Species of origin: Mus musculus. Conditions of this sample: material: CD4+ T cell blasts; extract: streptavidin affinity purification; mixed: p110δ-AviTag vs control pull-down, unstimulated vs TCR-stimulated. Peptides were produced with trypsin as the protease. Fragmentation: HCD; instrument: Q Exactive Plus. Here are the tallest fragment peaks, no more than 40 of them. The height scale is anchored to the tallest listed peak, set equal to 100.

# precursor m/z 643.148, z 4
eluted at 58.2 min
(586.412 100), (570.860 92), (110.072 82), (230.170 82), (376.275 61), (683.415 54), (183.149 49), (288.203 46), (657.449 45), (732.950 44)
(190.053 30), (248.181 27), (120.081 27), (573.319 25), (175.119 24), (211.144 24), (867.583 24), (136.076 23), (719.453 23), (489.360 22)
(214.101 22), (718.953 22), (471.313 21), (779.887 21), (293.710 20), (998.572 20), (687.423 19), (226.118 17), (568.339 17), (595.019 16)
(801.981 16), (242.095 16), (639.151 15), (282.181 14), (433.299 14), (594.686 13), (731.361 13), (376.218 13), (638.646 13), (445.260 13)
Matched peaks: y1 +K(tmt) (376.275), y2 +I (489.360), y3 +P (586.412), y3 2+ (293.710), y4 +A (657.449), y6 +PI (867.583), b2 +(tmt)-SQ (445.260), b3 +Q (573.319), b6 2+ +PLK(tmt) (570.860), b8 2+ +PQ (683.415), b9 2+ +V (732.950), b11 3+ +HT (568.339), precursor-H2O 4+ (638.646), PL-CO internal (183.149), PL internal (211.144), QP internal (226.118), PIA internal (282.181), imm(H) (110.072), cleaved tag (230.170)
Potential peptides:
- (tmt)-SQQPLK(tmt)PQVHTPIAPIK(tmt) 99%
Mods: a TMT 6/10/11-plex tag on the N-terminus, a TMT 6/10/11-plex tag on K6 and a TMT 6/10/11-plex tag on K17; Formula: C110[13C]12H204N27[15N]3O29; Monoisotopic mass: 2568.5724 Da; Source protein: SCY1-like protein 2 (Scyl2, Q8CFE4); Location: 698-714; Taxon: Mus musculus; Neutral mass: 2568.563 Da; Order not fixed by the main ion series: S1-Q2, P4-K6, P7-Q8, H10-T11, P12-I13